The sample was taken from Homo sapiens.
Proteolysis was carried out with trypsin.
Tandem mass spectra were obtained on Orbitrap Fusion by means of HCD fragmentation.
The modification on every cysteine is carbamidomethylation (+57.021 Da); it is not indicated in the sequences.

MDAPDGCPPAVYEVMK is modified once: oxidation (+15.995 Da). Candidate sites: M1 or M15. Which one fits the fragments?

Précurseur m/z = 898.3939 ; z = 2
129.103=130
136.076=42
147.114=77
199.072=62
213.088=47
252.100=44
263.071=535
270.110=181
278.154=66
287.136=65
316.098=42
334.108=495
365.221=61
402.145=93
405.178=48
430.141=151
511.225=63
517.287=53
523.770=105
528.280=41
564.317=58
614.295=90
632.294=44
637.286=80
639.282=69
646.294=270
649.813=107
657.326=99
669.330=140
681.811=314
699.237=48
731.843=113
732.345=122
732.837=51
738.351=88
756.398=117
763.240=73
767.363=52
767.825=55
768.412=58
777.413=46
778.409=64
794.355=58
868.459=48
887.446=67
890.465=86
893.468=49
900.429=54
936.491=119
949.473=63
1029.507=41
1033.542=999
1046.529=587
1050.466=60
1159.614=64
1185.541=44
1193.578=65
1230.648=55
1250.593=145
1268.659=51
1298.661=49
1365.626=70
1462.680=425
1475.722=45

When tested against b(2) at 263.071, b(3) at 334.108 and y(9) at 1033.542, the placement at M1 holds and the placement at M15 does not. Site: M1. Peptide: M[Oxidation]DAPDGCPPAVYEVMK.

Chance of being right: 99%
Peaks accounted for:
y(1)-H2O	129.103
imm Y	136.076
y(1)	147.114
b(2)-CH4SO	199.072
int(PD)	213.088
b(2)	263.071
b(3)-CH4SO	270.110
y(2)	278.154
b(3)-H2O	316.098
b(3)	334.108
int(PPAV)	365.221
int(PDGC)	430.141
int(PPAVYE)	657.326
y(5)	669.330
y(13)++	731.843
y(13)++ 13C	732.345
b(7)	763.240
y(14)++	767.363
y(8)	936.491
y(9)	1033.542
y(10)	1193.578
y(11)	1250.593
y(12)	1365.626
y(13)	1462.680